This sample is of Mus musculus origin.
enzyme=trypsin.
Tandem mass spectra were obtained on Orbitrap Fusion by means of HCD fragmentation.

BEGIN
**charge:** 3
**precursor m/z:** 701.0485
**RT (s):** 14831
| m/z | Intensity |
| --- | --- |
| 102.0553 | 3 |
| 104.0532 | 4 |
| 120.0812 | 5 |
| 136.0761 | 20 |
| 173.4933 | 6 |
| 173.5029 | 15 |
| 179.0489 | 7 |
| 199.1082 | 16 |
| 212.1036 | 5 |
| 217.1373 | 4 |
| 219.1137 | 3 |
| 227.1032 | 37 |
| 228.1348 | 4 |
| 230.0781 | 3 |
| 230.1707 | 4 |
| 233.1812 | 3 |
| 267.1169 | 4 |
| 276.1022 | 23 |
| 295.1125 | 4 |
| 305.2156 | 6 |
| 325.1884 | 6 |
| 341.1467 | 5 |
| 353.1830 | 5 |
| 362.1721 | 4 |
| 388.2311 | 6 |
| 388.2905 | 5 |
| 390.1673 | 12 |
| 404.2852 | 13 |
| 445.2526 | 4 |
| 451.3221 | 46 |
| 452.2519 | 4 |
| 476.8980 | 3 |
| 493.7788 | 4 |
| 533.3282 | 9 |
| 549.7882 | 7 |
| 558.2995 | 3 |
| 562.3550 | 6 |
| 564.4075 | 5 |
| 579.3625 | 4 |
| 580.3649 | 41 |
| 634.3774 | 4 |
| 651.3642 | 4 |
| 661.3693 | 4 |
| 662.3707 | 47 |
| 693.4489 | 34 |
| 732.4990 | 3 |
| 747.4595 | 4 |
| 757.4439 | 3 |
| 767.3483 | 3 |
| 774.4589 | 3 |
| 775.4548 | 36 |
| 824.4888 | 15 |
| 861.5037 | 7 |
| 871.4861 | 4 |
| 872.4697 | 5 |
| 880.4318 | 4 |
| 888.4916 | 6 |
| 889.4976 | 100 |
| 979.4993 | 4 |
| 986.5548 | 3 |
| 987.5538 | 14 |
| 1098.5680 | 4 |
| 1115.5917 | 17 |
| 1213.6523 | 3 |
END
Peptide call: unidentified
Observed mass: 2100.124 Da